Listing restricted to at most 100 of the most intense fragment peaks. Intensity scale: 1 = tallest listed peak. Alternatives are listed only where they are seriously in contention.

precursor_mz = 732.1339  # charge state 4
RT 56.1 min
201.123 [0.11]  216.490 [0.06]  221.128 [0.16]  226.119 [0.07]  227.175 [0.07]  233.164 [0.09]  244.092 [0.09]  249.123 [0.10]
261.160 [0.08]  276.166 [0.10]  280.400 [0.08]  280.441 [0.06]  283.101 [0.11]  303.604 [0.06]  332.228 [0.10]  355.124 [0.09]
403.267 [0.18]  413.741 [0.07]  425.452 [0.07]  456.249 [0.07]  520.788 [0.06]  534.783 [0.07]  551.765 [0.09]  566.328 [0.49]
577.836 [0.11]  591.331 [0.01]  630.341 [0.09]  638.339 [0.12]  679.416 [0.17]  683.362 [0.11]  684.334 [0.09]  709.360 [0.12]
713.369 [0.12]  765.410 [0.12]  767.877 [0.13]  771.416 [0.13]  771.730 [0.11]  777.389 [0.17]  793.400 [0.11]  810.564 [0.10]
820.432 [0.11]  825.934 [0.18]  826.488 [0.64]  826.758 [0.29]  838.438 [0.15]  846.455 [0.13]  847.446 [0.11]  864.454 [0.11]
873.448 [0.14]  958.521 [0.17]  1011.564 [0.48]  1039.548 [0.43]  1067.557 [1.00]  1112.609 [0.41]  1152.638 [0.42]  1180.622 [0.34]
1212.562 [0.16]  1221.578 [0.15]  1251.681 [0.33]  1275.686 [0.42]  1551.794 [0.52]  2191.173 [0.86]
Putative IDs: {"YKLREETFIANEGVYTGQFIYAGKK": "high"}
Modified residues: none
Chemical formula: C136H205N33O39
Theoretical neutral mass: 2924.5072 Da
Backbone bonds with an ion: 13 of 24
Organism: Candida albicans
Measured neutral mass: 2924.506 Da
Stretches of unproven order: Y1-F8, E12-G13, G17-Q18, G23-K25
Assigned peaks: y3 = 332.228, y4 = 403.267, y5 = 566.328, y6 = 679.416, y7 = 826.488, y7++ = 413.741, y7+++ = 276.166, y9 = 1011.564, y10 = 1112.609, y11 = 1275.686, y11++ = 638.339, y16++ = 873.448, b8 = 1067.557, b9 = 1180.622, b10 = 1251.681, b11++ = 683.362, b13 = 1551.794, b14++ = 825.934, y16-H2O++ = 864.454, b13-NH3++ = 767.877, a9 = 1152.638, int TF-CO = 221.128, int FI-CO = 233.164, int NE = 244.092, int TF = 249.123, int FI = 261.160

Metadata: The sample analysed here came from Candida albicans. Glass-bead lysis, then 12% SDS-PAGE with 8 gel fractions per lane and in-gel tryptic digestion. C18 nanoLC with a 92 min gradient on a Q Exactive, DDA top-10 HCD. Reinjections used exclusion lists of the most abundant peptides. The sample: strain: T0; genotype: wild type; material: cells; medium: YPD; time: exponential phase (OD 1.0-1.5). For digestion, trypsin was used. Note that the instrument was Q Exactive.